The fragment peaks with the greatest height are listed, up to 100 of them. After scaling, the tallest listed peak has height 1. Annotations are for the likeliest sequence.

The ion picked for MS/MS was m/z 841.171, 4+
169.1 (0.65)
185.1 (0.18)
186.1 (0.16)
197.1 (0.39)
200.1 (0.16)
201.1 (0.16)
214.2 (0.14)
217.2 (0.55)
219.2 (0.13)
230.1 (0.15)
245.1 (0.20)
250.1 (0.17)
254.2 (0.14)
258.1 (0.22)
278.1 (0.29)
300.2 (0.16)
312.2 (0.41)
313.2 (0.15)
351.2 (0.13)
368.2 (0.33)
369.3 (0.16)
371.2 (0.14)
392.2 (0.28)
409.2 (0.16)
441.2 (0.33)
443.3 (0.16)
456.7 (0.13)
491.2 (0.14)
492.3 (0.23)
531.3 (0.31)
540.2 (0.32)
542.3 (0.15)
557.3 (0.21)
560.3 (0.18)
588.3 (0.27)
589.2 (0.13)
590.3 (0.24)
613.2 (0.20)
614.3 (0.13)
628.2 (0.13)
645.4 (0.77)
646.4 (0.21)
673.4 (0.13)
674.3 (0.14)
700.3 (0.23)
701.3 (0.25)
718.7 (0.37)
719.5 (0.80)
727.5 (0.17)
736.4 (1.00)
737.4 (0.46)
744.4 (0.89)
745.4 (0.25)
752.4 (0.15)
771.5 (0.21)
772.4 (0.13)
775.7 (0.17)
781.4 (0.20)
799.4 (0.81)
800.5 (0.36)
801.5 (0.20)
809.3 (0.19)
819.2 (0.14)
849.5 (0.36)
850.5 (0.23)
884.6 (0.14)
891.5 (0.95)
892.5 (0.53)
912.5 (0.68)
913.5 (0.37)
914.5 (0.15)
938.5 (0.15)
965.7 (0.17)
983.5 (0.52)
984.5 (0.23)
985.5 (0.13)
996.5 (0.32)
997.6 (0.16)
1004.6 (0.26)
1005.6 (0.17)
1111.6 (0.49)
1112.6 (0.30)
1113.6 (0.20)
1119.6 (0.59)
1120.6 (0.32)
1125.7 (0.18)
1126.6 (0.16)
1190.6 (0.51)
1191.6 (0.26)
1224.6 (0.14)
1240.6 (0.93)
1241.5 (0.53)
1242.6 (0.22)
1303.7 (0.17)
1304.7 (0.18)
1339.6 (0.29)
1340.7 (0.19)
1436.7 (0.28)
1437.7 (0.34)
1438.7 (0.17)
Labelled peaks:
891.5  y7
744.4  y6
799.4  b7
645.4  y5
912.5  b8
1119.6  y9
892.5  y7+i
983.5  b9
1190.6  y10
1111.6  b10
913.5  b8+i
800.5  b7+i
368.2  y3
1120.6  y9+i
531.3  y4
1112.6  b10+i
1339.6  b12
1436.7  b13-NH3
1191.6  y10+i
1004.6  y8
745.4  y6+i
984.5  b9+i
700.3  b6
492.3  b9²⁺
646.4  y5+i
613.2  b5
781.4  b7-H2O
1340.7  b12+i
1303.7  y11
727.5  b13²⁺ or y6-NH3
965.7  b17²⁺
1005.6  y8+i
1224.6  b11
254.2  y2
456.7  b8²⁺
Assignment: K(+8.01)SEMESVLAQLDNYGQQELADLFVNYNVK(+8.01)
Certainty: 0.99
Competing matches: none in contention
Mods: a heavy SILAC label on K1 and a heavy SILAC label on K29
Formula: C135[13C]12H229N33[15N]4O50S
Calculated monoisotopic mass: 3360.6519 Da
Protein match: Glycine--tRNA ligase (GARS1, P41250)
Position in protein: 236-264
Species: Homo sapiens
Residues the ladder does not order: K1-E5, N13-Q17, V28-K29

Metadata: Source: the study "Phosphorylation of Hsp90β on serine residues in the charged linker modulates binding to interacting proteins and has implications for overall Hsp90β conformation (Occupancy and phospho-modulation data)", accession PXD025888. Sample source (organism): Homo sapiens. Acquisition was done on Orbitrap Fusion. Low-resolution MS/MS; allow 0.5 m/z on fragment masses.